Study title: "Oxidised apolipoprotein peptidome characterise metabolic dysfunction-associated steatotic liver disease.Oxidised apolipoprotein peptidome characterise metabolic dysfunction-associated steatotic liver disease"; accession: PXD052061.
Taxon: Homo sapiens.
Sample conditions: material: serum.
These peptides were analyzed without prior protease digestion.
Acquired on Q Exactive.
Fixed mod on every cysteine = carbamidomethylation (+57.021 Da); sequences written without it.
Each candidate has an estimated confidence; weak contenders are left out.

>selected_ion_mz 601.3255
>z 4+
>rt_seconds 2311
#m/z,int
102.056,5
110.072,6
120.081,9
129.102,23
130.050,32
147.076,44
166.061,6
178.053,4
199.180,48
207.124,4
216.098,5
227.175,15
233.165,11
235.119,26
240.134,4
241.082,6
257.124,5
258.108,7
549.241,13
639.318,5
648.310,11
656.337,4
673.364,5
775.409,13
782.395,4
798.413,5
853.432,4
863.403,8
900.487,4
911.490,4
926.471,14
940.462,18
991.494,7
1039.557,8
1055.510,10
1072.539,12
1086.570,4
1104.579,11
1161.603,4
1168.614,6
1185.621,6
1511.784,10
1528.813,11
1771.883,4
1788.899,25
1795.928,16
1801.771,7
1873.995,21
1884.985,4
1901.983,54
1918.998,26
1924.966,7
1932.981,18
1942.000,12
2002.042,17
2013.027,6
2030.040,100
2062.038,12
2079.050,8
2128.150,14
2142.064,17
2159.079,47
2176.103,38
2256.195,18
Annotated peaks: immonium E (102.056), immonium H (110.072), y1-NH3 (130.050), y1 (147.076), a2 (199.180), internal PH-CO (207.124), internal SQ (216.098), b2 (227.175), internal PH (235.119), y2-H2O (257.124), y2-NH3 (258.108), internal PHANE (549.241), internal PHANEV (648.310), y5-NH3 (656.337), y5 (673.364), b7 (775.409), y7 (900.487), y9-NH3 (1055.510), y9 (1072.539), y10 (1185.621), y13-NH3 (1511.784), y13 (1528.813), y17-NH3 (1924.966), y17 (1942.000), y18-NH3 (2062.038), y18 (2079.050), b19 (2128.150), y19-NH3 (2159.079), y19 (2176.103), b20 (2256.195)
Leading candidate: LLPHANEVSQKIGDNLRELQQ
Estimated probability: 99%
Alternatives: none
Formula: C103H172N32O34 | Monoisotopic mass: 2401.2714 Da | Intensity explained: 49% | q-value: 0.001 | Taxon: Homo sapiens